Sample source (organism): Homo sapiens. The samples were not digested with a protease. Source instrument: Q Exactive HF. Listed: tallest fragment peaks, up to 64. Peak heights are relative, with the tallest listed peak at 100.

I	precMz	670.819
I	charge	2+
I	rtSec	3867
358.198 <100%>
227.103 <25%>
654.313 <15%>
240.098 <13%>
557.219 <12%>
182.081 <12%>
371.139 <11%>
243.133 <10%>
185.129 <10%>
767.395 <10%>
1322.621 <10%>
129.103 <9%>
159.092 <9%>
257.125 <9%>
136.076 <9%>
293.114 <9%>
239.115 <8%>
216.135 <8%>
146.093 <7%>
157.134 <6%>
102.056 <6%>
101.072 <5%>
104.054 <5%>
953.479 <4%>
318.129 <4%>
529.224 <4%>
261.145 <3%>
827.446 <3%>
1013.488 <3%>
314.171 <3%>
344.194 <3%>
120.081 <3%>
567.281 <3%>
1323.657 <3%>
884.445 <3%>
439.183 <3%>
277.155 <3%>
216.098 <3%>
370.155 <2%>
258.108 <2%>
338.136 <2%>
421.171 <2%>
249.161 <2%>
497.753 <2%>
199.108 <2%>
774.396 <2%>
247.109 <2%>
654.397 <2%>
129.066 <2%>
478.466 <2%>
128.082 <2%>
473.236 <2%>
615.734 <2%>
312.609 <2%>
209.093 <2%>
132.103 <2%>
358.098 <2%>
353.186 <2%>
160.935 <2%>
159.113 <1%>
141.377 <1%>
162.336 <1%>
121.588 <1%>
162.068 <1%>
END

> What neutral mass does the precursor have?
Applying (m/z − 1.00728) × 2 yields 1339.623 Da.

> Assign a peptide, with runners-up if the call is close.
QQMWISKQEY - confident, 99%

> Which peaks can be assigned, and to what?
- y5, 654.313
- b2-NH3, 240.098
- b4-NH3, 557.219
- y1, 182.081
- b3-NH3, 371.139
- y6, 767.395
- W immonium, 159.092
- b2, 257.125
- Y immonium, 136.076
- y2-H2O, 293.114
- b2-H2O, 239.115
- E immonium, 102.056
- a1, 101.072
- M immonium, 104.054
- y7, 953.479
- b8-NH3, 1013.488
- internal SKQ, 344.194
- y4, 567.281
- b7-H2O, 884.445
- y3, 439.183
- b3-H2O, 370.155
- y3-H2O, 421.171
- internal SKQE, 473.236